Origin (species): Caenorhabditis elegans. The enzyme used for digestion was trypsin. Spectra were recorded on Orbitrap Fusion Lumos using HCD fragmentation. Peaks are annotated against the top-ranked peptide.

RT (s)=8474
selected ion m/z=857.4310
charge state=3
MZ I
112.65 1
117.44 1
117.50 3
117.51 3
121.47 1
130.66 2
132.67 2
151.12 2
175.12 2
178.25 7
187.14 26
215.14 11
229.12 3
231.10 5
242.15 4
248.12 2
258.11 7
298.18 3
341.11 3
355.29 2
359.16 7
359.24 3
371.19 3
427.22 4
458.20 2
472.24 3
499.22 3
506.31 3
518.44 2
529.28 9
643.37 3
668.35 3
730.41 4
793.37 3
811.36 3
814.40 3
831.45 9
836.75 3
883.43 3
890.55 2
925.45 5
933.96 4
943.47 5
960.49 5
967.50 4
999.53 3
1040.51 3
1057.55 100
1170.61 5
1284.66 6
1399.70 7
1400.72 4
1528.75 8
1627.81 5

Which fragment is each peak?
175.12,y1
187.14,a2
215.14,b2
231.10,int(TE)
242.15,int(QI)
258.11,int(EQ)
298.18,b3-H2O
359.16,int(TEQ)
359.24,y3
371.19,int(EQI)
427.22,b4-H2O
472.24,y8-NH3²⁺
506.31,y4
529.28,y9²⁺
643.37,y5
668.35,b6-H2O
730.41,y6
814.40,y14²⁺
831.45,y7
925.45,b8-H2O
933.96,y16-H2O²⁺
943.47,b8
960.49,y8
1040.51,y9-NH3
1057.55,y9
1170.61,y10
1284.66,y11
1399.70,y12
1528.75,y13
1627.81,y14

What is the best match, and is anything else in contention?
TITEQIQEVEN(deam)NIPETSHFLAR
Certainty: 85%
Also possible: TITEQIQEVENN(deam)IPETSHFLAR (prob. 15%)
Positional isomers that this scan does not fully resolve.

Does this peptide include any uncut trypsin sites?
None were missed.

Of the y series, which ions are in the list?
y1, y3, y4, y5, y6, y7, y8, y9, y10, y11, y12, y13 and y14.

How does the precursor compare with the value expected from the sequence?
+2.0 ppm, based on a calculated m/z of 857.4293.

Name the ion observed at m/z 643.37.
At m/z 643.37: y5, corresponding to the last 5 residues (HFLAR), charge 1+.